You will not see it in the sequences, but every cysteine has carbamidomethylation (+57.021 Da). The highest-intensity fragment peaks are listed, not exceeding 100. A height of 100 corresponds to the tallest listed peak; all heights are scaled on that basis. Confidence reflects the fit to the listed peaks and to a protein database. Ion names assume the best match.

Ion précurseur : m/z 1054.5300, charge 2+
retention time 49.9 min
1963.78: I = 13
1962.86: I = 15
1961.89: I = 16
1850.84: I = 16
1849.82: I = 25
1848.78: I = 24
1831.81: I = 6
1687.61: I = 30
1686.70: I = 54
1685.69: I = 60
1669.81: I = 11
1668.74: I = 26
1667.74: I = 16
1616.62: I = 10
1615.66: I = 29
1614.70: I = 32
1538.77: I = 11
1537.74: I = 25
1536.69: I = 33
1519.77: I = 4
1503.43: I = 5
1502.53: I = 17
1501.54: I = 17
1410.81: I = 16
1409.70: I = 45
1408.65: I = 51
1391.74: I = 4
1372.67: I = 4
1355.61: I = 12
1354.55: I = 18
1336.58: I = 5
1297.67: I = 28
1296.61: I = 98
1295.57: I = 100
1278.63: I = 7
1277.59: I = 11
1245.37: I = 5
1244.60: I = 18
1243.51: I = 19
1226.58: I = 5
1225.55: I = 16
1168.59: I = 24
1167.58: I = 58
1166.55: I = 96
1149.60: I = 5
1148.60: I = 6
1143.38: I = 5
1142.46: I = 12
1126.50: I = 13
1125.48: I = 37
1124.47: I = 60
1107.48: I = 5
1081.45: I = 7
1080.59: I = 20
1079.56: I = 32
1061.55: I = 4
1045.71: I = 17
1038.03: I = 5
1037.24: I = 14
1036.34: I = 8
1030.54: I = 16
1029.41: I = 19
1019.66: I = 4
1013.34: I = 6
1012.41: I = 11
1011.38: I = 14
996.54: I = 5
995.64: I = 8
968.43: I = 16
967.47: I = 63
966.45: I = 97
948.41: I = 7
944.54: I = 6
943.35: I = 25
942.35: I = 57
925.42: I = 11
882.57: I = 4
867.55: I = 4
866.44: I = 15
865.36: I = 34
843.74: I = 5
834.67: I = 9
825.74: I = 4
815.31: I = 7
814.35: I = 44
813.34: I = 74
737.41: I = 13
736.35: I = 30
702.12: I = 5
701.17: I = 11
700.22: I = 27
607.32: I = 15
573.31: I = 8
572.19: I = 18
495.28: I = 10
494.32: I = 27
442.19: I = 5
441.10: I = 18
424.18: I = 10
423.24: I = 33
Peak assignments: 1295.57 -> y11, 1408.65 -> y12, 1536.69 -> y13, 925.42 -> y16++, 572.19 -> b5, 700.22 -> b6, 813.34 -> b7, 1961.89 -> b17, 1277.59 -> y11-H2O, 1391.74 -> y12-NH3, 1519.77 -> y13-NH3, 1831.81 -> y16-H2O, 1045.71 -> parent-H2O++, 573.31 -> b5 isotope, 701.17 -> b6 isotope, 814.35 -> b7 isotope, 1296.61 -> y11 isotope, 1409.70 -> y12 isotope, 1537.74 -> y13 isotope, 1962.86 -> b17 isotope
Suggested sequence: EEIEAQIKANYDVLESQ[Deamidated]K - 90%
Modifications: deamidation on Q17; Calculated mass: 2107.0321 Da; Mass error: +6.3 ppm; Matched intensity: 28%; Cleavages seen: 5 of 17; Order not fixed by the main ion series: I3-A5, K8-Q17

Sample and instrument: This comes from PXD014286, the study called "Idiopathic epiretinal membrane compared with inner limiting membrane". Taxon: Homo sapiens. Sample details: material: epiretinal membrane; clinical group: idiopathic epiretinal membrane. enzyme=trypsin. Note that the data were acquired on Orbitrap Fusion with CID fragmentation. MS2 resolution: low (0.5 m/z tolerance).